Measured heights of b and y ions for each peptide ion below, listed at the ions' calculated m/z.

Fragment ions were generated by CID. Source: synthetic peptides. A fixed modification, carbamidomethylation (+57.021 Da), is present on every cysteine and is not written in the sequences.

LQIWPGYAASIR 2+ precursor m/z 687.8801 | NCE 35
[834.447] 100 [y8]
[1020.526] 34 [y9]
[541.313] 31 [b4]
[1133.610] 30 [y10]
[242.150] 17 [b2]
[355.234] 16 [b3]
[510.767] 4 [y9²⁺]
[517.309] 4 [y5]
[737.394] 4 [y7]
[375.235] 2 [y3]
[417.727] 2 [y8²⁺]
[446.272] 2 [y4]
[567.309] 2 [y10²⁺]
[631.338] 2 [y11²⁺]
[638.366] 2 [b5]
[680.373] 2 [y6]
[858.451] 2 [b7]
[1000.525] 2 [b9]
[929.488] 1 [b8]

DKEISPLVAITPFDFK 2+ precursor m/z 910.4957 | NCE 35
[1247.703] 100 [y11]
[1334.735] 65 [y12]
[938.498] 56 [y8]
[754.377] 41 [y6]
[653.329] 38 [y5]
[882.493] 30 [b8]
[1066.614] 27 [b10]
[852.982] 26 [y15²⁺]
[1526.810] 25 [b14]
[1167.662] 22 [b11]
[1447.820] 18 [y13]
[573.288] 16 [b5]
[867.461] 16 [y7]
[486.256] 14 [b4]
[1037.567] 14 [y9]
[1576.862] 10 [y14]
[294.181] 9 [y2]
[953.530] 9 [b9]
[373.172] 7 [b3]
[1150.651] 7 [y10]
[783.425] 5 [b7]
[409.208] 3 [y3]
[556.277] 3 [y4]
[469.753] 2 [y8²⁺]
[670.341] 2 [b6]
[837.443] 2 [b15²⁺]
[1411.783] 2 [b13]
[1673.879] 2 [b15]

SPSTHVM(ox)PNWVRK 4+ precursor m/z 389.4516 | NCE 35
[457.571] 100 [y11³⁺]
[489.922] 47 [y12³⁺]
[484.219] 19 [b9²⁺]
[185.092] 10 [b2]
[349.192] 7 [y8³⁺]
[351.706] 7 [y5²⁺]
[428.561] 7 [y10³⁺]
[473.750] 6 [y7²⁺]
[523.284] 6 [y8²⁺]
[303.214] 5 [y2]
[394.878] 5 [y9³⁺]
[400.232] 5 [y6²⁺]
[378.671] 3 [b7²⁺]
[402.282] 3 [y3]
[577.258] 3 [b10²⁺]
[591.814] 3 [y9²⁺]
[201.645] 2 [y3²⁺]
[470.231] 2 [b12³⁺]
[510.231] 2 [b5]
[588.362] 2 [y4]
[255.619] 1 [b5²⁺]
[294.684] 1 [y4²⁺]
[373.172] 1 [b4]
[427.197] 1 [b8²⁺]

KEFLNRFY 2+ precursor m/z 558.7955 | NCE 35
[988.489] 100 [y7]
[859.446] 99 [y6]
[468.259] 39 [b7²⁺]
[712.378] 32 [y5]
[599.294] 29 [y4]
[518.297] 9 [b4]
[258.145] 8 [b2]
[485.251] 8 [y3]
[394.724] 7 [b6²⁺]
[788.441] 7 [b6]
[182.081] 6 [y1]
[329.150] 6 [y2]
[405.213] 6 [b3]
[935.510] 3 [b7]
[494.748] 2 [y7²⁺]
[632.340] 2 [b5]
[430.227] 1 [y6²⁺]

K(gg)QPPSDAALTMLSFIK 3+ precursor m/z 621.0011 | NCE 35
[727.869] 100 [b13²⁺]
[562.291] 86 [b10²⁺]
[839.470] 84 [y7]
[494.297] 77 [y4]
[857.945] 65 [b15²⁺]
[684.353] 61 [b12²⁺]
[511.767] 60 [b9²⁺]
[738.422] 60 [y6]
[607.381] 59 [y5]
[407.265] 57 [y3]
[455.225] 40 [b8²⁺]
[371.204] 39 [b2]
[512.299] 36 [y9²⁺]
[468.257] 23 [b3]
[909.442] 23 [b8]
[745.900] 21 [y14²⁺]
[652.341] 19 [b5]
[476.780] 18 [y8²⁺]
[838.405] 16 [b7]
[952.554] 16 [y8]
[419.706] 13 [b7²⁺]
[801.403] 13 [b14²⁺]
[809.929] 12 [y15²⁺]
[767.368] 11 [b6]
[605.331] 10 [y11²⁺]
[627.811] 10 [b11²⁺]
[420.238] 9 [y7²⁺]
[547.818] 8 [y10²⁺]
[260.197] 6 [y2]
[648.847] 4 [y12²⁺]
[1023.591] 4 [y9]
[384.188] 3 [b6²⁺]
[565.309] 3 [b4]
[697.373] 3 [y13²⁺]
[1022.527] 3 [b9]
[283.158] 1 [b4²⁺]
[304.194] 1 [y5²⁺]
[326.674] 1 [b5²⁺]
[1094.628] 1 [y10]
[1123.574] 1 [b10]

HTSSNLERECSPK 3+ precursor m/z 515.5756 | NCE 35
[509.753] 100 [y8²⁺]
[704.330] 18 [y12²⁺]
[653.806] 13 [y11²⁺]
[651.281] 3 [b11²⁺]
[699.807] 2 [b12²⁺]
[239.114] 1 [b2]
[388.690] 1 [y6²⁺]
[491.228] 1 [y4]
[527.749] 1 [b9²⁺]